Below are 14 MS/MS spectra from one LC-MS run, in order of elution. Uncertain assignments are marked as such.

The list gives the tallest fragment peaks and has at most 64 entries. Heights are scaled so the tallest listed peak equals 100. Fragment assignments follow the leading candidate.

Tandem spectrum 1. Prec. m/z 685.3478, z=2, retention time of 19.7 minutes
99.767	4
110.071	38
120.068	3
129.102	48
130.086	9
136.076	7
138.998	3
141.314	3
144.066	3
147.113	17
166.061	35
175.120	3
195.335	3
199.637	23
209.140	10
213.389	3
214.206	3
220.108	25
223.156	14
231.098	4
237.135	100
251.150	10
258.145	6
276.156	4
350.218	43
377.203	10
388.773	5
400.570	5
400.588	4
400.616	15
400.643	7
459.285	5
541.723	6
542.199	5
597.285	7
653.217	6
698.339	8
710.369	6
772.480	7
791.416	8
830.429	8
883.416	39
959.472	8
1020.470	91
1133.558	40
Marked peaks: 147.11: y1 +K; 276.16: y2 +E; 377.20: y3 +T; 597.29: y5 +GY; 698.34: y6 +T; 883.42: y8 +GQ; 1020.47: y9 +H; 1133.56: y10 +I; 237.14: b2 +VH; 350.22: b3 +I; 830.43: b8; 129.10: y1-H2O; 130.09: y1-NH3; 258.15: y2-H2O; 209.14: a2; 223.16: internal HI-CO; 231.10: internal TE; 251.15: internal HI; 110.07: immonium H; 136.08: immonium Y
Peptide candidates:
* VHIHGQTGYTEK (99%)
Formula: C60H92N18O19 | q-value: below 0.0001

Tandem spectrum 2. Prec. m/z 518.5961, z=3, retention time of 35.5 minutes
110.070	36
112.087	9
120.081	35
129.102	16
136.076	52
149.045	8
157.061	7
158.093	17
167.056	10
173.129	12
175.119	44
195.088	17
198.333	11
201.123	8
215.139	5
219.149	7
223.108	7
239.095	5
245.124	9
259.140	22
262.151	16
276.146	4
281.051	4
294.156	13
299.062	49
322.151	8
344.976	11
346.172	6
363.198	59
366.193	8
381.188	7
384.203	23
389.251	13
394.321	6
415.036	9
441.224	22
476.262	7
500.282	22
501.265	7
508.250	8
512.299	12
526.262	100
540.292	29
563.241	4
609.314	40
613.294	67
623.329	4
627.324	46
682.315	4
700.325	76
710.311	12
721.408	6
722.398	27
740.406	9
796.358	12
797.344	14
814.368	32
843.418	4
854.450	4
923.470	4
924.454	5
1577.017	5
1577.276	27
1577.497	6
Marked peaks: 175.12: y1 +R; 262.15: y2 +S; 363.20: y3 +T; 526.26: y4 +Y; 613.29: y5 +S; 700.33: y6 +S; 814.37: y7 +N; 384.20: b3 +FVH; 441.22: b4 +G; 540.29: b5 +V; 627.32: b6 +S; 740.41: b7 +I; 854.45: b8 +N; 158.09: y1-NH3; 245.12: y2-NH3; 346.17: y3-NH3; 508.25: y4-H2O; 682.32: y6-H2O; 796.36: y7-H2O; 797.34: y7-NH3; 366.19: b3-H2O; 609.31: b6-H2O; 722.40: b7-H2O; 923.47: b9-H2O; 924.45: b9-NH3; 219.15: a2; 512.30: a5; 173.13: internal SI-CO; 195.09: internal HG; 201.12: internal SI; 294.16: internal VHG; 381.19: internal HGVS; 110.07: immonium H; 112.09: immonium R-NH3; 120.08: immonium F; 136.08: immonium Y
Peptide candidates:
* FVHGVSINSSYTSR (99%)
Formula: C68H104N20O22 | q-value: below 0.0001

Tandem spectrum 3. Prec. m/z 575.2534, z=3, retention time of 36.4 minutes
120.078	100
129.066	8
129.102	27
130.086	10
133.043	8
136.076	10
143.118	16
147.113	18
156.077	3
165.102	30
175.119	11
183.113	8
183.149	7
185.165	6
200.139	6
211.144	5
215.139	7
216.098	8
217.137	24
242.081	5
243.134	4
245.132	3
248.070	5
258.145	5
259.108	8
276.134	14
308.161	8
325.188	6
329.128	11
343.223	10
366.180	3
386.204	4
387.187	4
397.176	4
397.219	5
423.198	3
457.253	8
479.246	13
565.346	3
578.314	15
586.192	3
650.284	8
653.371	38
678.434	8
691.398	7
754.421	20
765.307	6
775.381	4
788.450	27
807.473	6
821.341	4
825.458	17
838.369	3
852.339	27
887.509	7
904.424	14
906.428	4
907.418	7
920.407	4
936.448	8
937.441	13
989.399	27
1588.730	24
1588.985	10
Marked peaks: 147.11: y1 +K; 650.28: y5; 765.31: y6 +D; 852.34: y7 +S; 989.40: y8 +H; 276.13: b2 +FQ; 129.10: y1-H2O; 130.09: y1-NH3; 258.15: y2-H2O; 386.20: y3-H2O; 387.19: y3-NH3; 259.11: b2-NH3; 120.08: immonium F; 133.04: immonium C(cam)
Peptide candidates:
* FQVSC[+57.0215]IHSDMDQEK (90%)
Formula: C71H110N20O26S2 | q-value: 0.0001

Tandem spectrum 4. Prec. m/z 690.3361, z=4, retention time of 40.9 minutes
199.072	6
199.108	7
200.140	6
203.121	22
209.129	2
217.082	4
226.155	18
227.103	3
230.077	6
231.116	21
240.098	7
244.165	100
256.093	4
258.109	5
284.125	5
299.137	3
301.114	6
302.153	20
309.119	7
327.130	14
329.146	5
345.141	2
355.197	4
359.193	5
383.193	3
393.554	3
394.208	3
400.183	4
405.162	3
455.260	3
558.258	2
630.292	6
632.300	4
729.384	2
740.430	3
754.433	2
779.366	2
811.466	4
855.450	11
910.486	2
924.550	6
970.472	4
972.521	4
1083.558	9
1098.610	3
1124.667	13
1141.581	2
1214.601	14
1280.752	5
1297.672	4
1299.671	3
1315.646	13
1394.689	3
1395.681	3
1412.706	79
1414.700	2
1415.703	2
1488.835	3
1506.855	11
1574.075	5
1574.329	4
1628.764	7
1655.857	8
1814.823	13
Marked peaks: 244.17: y2 +PK; 359.19: y3 +D; 1098.61: y9; 729.38: y12++ +MID; 1655.86: y14 +PT; 231.12: b2 +VM; 302.15: b3 +A; 630.29: b6 +VND; 226.16: y2-H2O; 203.12: a2; 240.10: internal AGE-H2O; 258.11: internal AGE; 301.11: internal NDA; 329.15: internal VND; 345.14: internal AGES; 400.18: internal AVND; 558.26: internal PTMID
Peptide candidates:
* VMAVNDAGESEPTMIDRPVC[+57.0215]VKDPK (90%)
Formula: C115H192N32O40S3 | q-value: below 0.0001

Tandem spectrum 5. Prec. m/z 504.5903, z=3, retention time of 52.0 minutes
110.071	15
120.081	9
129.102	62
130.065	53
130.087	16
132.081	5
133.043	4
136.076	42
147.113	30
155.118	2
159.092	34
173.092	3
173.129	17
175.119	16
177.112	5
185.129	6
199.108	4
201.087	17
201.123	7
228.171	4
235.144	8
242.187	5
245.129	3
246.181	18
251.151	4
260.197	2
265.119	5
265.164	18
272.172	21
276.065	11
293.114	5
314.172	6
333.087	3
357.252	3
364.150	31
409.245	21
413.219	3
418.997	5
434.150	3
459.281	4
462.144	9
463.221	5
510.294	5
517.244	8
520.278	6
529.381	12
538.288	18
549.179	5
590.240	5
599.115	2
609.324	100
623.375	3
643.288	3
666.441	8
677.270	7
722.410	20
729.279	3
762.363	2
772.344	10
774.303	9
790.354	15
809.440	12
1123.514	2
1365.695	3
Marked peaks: 147.11: y1 +K; 246.18: y2 +V; 409.25: y3 +Y; 538.29: y4 +E; 609.32: y5 +A; 722.41: y6 +I; 809.44: y7 +S; 242.19: b2 +LK; 517.24: b4 +C[+57.0215]D; 790.35: b6 +WS; 129.10: y1-H2O; 130.09: y1-NH3; 228.17: y2-H2O; 520.28: y4-H2O; 772.34: b6-H2O; 762.36: a6; 173.09: internal AE-CO; 173.13: internal SI-CO; 185.13: internal IA; 201.09: internal AE; 201.12: internal SI; 265.12: internal EY-CO; 276.07: internal C[+57.0215]D; 293.11: internal EY; 314.17: internal IAE; 364.15: internal AEY; 462.14: internal C[+57.0215]DW; 463.22: internal AEYV; 549.18: internal C[+57.0215]DWS; 590.24: internal KC[+57.0215]DW; 133.04: immonium C(cam); 136.08: immonium Y; 159.09: immonium W
Peptide candidates:
* LKC[+57.0215]DWSIAEYVK (99%)
Formula: C69H106N16O20S | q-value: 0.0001

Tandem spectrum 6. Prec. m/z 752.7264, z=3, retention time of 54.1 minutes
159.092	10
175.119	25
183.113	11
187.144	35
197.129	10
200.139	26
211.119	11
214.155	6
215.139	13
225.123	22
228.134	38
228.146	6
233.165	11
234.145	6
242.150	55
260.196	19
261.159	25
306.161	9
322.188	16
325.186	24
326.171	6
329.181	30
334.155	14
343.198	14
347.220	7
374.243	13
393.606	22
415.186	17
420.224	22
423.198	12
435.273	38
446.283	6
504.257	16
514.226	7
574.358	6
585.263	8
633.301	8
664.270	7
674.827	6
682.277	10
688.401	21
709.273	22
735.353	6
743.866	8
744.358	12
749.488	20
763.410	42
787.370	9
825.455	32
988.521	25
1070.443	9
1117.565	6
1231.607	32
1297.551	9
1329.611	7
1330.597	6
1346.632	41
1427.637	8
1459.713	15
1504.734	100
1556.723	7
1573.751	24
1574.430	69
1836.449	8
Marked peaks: 260.20: y2 +LK; 187.14: y3++ +I; 574.36: y5 +NS; 688.40: y6 +N; 825.46: y7 +H; 988.52: y8 +Y; 1117.57: y9 +E; 1231.61: y10 +N; 1346.63: y11 +D; 1459.71: y12 +L; 1573.75: y13 +N; 242.15: b2 +LQ; 343.20: b3 +T; 1329.61: y11-NH3; 1556.72: y13-NH3; 225.12: b2-NH3; 325.19: b3-H2O; 326.17: b3-NH3; 214.16: a2; 329.18: internal TIN
Peptide candidates:
* LQTINLNLDNEYHNNSILK (99%)
Formula: C98H158N28O33 | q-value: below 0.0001

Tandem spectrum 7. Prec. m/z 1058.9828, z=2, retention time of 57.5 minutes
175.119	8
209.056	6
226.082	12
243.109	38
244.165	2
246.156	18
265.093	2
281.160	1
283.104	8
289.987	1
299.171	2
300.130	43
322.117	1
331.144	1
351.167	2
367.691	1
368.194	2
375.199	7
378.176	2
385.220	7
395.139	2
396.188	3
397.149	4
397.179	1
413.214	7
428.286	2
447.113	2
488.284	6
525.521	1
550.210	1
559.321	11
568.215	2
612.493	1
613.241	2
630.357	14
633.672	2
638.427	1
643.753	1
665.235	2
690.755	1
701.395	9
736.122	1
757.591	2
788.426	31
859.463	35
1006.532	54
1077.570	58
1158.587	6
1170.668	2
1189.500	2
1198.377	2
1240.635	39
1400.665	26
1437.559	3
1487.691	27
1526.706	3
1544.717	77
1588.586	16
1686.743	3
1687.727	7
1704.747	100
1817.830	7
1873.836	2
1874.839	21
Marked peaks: 175.12: y1 +R; 246.16: y2 +A; 375.20: y3 +E; 488.28: y4 +L; 559.32: y5 +A; 630.36: y6 +A; 701.40: y7 +A; 788.43: y8 +S; 859.46: y9 +A; 1006.53: y10 +F; 1077.57: y11 +A; 1240.64: y12 +Y; 1400.67: y13 +C[+57.0215]; 1487.69: y14 +S; 1544.72: y15 +G; 1704.75: y16 +C[+57.0215]; 1817.83: y17 +I; 1874.84: y18 +G; 243.11: b2 +NQ; 300.13: b3 +G; 413.21: b4 +I; 1526.71: y15-H2O; 1686.74: y16-H2O; 1687.73: y16-NH3; 226.08: b2-NH3; 283.10: b3-NH3; 396.19: b4-NH3; 613.24: b6-NH3; 385.22: a4; 299.17: internal QGI; 331.14: internal GIC[+57.0215]; 395.14: internal C[+57.0215]YA
Peptide candidates:
* NQGIC[+57.0215]GSC[+57.0215]YAFASAAALEAR (99%)
Formula: C88H137N27O30S2 | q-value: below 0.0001

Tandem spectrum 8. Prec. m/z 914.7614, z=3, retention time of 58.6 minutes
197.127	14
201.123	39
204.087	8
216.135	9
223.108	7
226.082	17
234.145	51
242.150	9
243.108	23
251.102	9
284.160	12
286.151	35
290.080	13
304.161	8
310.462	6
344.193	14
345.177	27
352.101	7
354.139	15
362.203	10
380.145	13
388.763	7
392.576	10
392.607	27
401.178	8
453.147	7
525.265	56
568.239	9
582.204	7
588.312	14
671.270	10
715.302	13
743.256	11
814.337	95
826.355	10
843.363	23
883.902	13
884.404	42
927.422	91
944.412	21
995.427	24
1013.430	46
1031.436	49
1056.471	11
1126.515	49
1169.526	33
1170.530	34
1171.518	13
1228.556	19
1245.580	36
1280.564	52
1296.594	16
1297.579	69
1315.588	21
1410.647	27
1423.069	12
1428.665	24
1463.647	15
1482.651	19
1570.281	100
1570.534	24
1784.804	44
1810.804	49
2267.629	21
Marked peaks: 234.15: y2 +SK; 362.20: y3 +Q; 525.27: y4 +Y; 814.34: y6 +C[+57.0215]E; 927.42: y7 +L; 1169.53: y9 +NQ; 1297.58: y10 +Q; 568.24: b5; 715.30: b6 +F; 843.36: b7 +Q; 944.41: b8 +T; 1031.44: b9 +S; 1245.58: b11 +IT; 216.14: y2-H2O; 344.19: y3-H2O; 345.18: y3-NH3; 1280.56: y10-NH3; 1013.43: b9-H2O; 1126.52: b10-H2O; 1228.56: b11-NH3; 1315.59: b12-NH3; 1428.67: b13-NH3; 201.12: a2; 242.15: internal IQ; 243.11: internal QN; 290.08: internal C[+57.0215]E; 1170.53: y9 iso1
Peptide candidates:
* EVSDHFQTSITSIQNQLC[+57.0215]EYQSK (99%)
Formula: C116H180N32O43S | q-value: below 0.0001

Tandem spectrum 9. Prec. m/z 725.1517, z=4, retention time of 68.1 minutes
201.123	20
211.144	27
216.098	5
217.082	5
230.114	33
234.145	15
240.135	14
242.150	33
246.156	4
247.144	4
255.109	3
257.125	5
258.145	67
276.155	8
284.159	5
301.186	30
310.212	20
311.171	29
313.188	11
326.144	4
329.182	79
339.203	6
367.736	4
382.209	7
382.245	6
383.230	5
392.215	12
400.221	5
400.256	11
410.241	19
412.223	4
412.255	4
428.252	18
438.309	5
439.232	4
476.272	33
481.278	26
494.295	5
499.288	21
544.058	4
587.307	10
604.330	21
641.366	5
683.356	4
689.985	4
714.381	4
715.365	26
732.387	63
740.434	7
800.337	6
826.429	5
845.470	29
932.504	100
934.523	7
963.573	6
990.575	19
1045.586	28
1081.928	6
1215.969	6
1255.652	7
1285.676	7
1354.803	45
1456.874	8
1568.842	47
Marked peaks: 276.16: y2 +EK; 476.27: y4 +SI; 604.33: y5 +Q; 732.39: y6 +Q; 845.47: y7 +I; 932.50: y8 +S; 1045.59: y9 +I; 1354.80: y12 +PLV; 258.15: b3 +SVA; 329.18: b4 +A; 428.25: b5 +V; 499.29: b6 +A; 587.31: y5-NH3; 714.38: y6-H2O; 715.37: y6-NH3; 240.14: b3-H2O; 311.17: b4-H2O; 410.24: b5-H2O; 481.28: b6-H2O; 301.19: a4; 400.26: a5; 201.12: internal VT; 211.14: internal PL; 216.10: internal SQ; 217.08: internal TD; 242.15: internal QL; 257.13: internal QQ; 310.21: internal PLV; 313.19: internal AAVA; 438.31: internal KPLV
Peptide candidates:
* SVAAVAVTDSEGSQLKPLVISIQQSIEK (90%)
Formula: C126H217N33O44 | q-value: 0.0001
Looks chimeric with: TAGVVFGSPIQKHIVFFLSK (3+, m/z 725.75): 230.11: b3; 234.15: y2; 494.30: y4; 641.37: y5; 740.43: y6; 990.58: y8; 1456.87: y12

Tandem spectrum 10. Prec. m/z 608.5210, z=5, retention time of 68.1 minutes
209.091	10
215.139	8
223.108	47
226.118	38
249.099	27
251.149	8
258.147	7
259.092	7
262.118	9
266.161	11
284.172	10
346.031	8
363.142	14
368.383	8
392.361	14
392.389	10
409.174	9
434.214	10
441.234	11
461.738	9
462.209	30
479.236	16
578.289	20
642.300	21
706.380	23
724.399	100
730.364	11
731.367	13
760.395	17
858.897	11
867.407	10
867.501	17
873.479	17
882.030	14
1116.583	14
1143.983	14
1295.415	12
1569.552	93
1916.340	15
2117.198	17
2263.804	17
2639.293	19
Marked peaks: 284.17: y2 +HK; 724.40: y6; 479.24: b5; 642.30: b6 +Y; 266.16: y2-H2O; 706.38: y6-H2O; 249.10: b2-NH3; 363.14: b4-NH3; 462.21: b5-NH3; 760.40: parent++++; 441.23: internal PTEL; 578.29: internal PTELH
Peptide candidates:
* QHGGVYAC[+57.0215]FIRPSILELMNKPTELHK (60%)

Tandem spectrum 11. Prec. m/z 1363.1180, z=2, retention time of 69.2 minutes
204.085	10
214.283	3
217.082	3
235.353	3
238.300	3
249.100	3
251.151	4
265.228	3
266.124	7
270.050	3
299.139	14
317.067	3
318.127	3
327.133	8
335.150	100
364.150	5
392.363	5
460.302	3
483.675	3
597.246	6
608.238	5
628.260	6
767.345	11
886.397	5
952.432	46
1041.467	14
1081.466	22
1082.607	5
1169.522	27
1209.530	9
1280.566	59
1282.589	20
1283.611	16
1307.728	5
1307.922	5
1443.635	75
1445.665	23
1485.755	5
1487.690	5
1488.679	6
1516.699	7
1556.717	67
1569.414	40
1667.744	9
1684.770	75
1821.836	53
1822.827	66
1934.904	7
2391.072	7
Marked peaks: 335.15: y2 +C[+57.0215]R; 597.25: y4 +FD; 767.35: y6 +GI; 952.43: y8 +GQ; 1081.47: y9 +E; 1209.53: y10 +Q; 1280.57: y11 +A; 1443.64: y12 +Y; 1556.72: y13 +L; 1684.77: y14 +Q; 1821.84: y15 +H; 1934.90: y16 +I; 327.13: b2 +YY; 1041.47: b8; 1169.52: b9 +Q; 1282.59: b10 +L; 1445.67: b11 +Y; 1516.70: b12 +A; 2391.07: b20; 318.13: y2-NH3; 1667.74: y14-NH3; 886.40: b7-H2O; 299.14: a2; 217.08: internal SE; 251.15: internal IH; 266.12: internal HQ; 364.15: internal SEF; 1822.83: y15 iso1
Peptide candidates:
* YYTSEFIHQLYAQEGQGIFDC[+57.0215]R (99%)
Formula: C123H173N31O38S | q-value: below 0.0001

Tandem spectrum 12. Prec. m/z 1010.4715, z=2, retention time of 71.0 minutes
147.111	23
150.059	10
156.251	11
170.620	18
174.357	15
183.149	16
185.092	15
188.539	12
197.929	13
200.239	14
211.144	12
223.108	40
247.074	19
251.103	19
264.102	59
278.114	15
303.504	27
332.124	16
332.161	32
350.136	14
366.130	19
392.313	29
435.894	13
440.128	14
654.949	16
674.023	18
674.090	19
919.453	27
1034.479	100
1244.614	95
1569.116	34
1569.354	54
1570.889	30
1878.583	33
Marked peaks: 150.06: y1 +M; 264.10: y2 +N; 350.14: b3 +DSF; 919.45: b8; 1034.48: b9 +D; 1244.61: b11 +PI; 247.07: y2-NH3; 332.12: b3-H2O
Peptide candidates:
* DSFVNDKLDPIYVSYNM (90%)
Formula: C91H134N20O30S | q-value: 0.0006

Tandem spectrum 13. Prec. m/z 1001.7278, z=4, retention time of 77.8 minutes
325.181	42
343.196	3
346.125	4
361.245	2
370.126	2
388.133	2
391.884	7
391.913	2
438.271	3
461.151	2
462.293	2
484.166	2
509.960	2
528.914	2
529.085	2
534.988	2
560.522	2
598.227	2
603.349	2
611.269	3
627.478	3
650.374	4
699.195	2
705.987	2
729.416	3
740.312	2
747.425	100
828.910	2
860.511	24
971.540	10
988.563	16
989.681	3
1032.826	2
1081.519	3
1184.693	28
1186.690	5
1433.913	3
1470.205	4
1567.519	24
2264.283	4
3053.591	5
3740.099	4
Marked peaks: 361.25: y3 +TLK; 462.29: y4 +T; 650.37: y6 +ST; 747.43: y7 +P; 860.51: y8 +I; 988.56: y9 +Q; 1184.69: y11 +PV; 729.42: y7-H2O; 971.54: y9-NH3; 611.27: b6-H2O; 740.31: b7-H2O; 346.13: internal DTE; 370.13: internal EEE-H2O; 388.13: internal EEE; 438.27: internal PVQI; 461.15: internal DTED
Peptide candidates:
* EAGIEEEEEEVIEKEIM[+15.9949]NLDTEDEPVQIPSTTTLK (60%)

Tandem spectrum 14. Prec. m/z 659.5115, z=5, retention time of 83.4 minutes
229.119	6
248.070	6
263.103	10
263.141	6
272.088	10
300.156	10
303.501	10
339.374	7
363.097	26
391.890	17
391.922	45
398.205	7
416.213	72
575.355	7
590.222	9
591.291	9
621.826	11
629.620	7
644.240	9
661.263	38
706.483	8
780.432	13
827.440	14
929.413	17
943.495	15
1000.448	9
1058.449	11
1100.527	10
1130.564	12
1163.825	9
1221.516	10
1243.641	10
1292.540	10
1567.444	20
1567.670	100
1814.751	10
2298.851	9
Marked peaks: 416.21: y4; 780.43: y7 +HKV; 943.50: y8 +Y; 621.83: y11++ +IAD; 248.07: b2 +SC[+57.0215]; 363.10: b3 +D; 590.22: b5 +LN; 661.26: b6 +A; 398.21: y4-H2O; 644.24: b6-NH3; 300.16: internal IAD
Peptide candidates:
* SC[+57.0215]DLNAYETFRDFFDAVIADYHKVPDGK (90%)
Formula: C148H213N37O47S | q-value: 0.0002

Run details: The sample material stems from Schistosoma mansoni. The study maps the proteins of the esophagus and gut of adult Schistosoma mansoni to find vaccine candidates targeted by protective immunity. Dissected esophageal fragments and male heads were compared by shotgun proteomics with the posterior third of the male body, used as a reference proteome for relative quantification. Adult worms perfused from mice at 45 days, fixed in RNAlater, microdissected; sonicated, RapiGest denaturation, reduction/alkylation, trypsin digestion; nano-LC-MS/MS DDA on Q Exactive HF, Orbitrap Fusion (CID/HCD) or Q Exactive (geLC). Experimental condition: material: esophageal fragment; time: adult, 45 days after mouse infection. Protease: trypsin.